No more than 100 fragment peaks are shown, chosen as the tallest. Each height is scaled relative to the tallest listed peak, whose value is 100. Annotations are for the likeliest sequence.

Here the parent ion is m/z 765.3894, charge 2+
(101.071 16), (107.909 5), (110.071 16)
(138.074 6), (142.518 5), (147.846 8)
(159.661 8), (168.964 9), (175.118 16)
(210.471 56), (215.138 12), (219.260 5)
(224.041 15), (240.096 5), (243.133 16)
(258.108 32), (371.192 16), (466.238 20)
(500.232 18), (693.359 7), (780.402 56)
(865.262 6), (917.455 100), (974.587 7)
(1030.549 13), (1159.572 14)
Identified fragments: 917.46 (y(8)), 780.40 (y(7)), 258.11 (EQ internal), 466.24 (y(4)), 500.23 (b(4)), 243.13 (b(2)), 371.19 (b(3)), 101.07 (immonium Q), 175.12 (y(1)), 110.07 (immonium H), 1159.57 (y(10)), 1030.55 (y(9)), 215.14 (a(2)), 693.36 (y(6)), 240.10 (EQ-H2O internal)
Suggested sequence: IEQEIHSQVGAYR (prob. 0.99)
Mods: none
Precursor mass error: +0.6 ppm
Matched intensity: 73%
Bond coverage: 8 of 12
Observed mass: 1528.764 Da
Stretches of unproven order: I1-E2, Q8-V9, G10-Y12

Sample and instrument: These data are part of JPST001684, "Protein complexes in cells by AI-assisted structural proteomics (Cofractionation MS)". Taxonomy: Bacillus subtilis subsp. subtilis str. 168. Sample conditions: strain: 168. Protease used: trypsin. The peptides were measured on Q Exactive.